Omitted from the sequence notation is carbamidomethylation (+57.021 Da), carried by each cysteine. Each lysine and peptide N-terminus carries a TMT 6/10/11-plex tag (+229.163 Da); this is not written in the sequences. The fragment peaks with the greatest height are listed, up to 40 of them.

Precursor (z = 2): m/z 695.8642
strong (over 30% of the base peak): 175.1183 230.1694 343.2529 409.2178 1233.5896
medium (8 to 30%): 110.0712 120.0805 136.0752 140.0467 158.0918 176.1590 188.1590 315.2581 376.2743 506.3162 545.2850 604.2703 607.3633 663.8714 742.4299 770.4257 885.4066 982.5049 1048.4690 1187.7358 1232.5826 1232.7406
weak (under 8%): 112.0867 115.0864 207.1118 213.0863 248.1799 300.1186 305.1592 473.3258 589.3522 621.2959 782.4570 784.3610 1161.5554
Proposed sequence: LYTYPDSFR
Conf.: 99%
PTMs: only the fixed ones
Monoisotopic mass: 1389.7132 Da
Error: +0.5 ppm
Bonds covered: 6 of 8
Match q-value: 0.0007
Assignments:
175.1183: y1
409.2178: y3
621.2959: y5
784.3610: y6
885.4066: y7
1048.4690: y8
343.2529: b1
506.3162: b2
607.3633: b3
770.4257: b4
982.5049: b6
158.0918: y1-NH3
305.1592: y2-NH3
604.2703: y5-NH3
589.3522: b3-H2O
315.2581: a1
742.4299: a4
213.0863: internal PD
300.1186: internal PDS
112.0867: immonium R-NH3
120.0805: immonium F
136.0752: immonium Y
230.1694: intact tag

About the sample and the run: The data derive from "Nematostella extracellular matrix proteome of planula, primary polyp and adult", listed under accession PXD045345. The sample is from Nematostella vectensis. Recorded for this sample: material: decellularized mesoglea (extracellular matrix). Digested with trypsin. The instrument in this experiment was Q Exactive.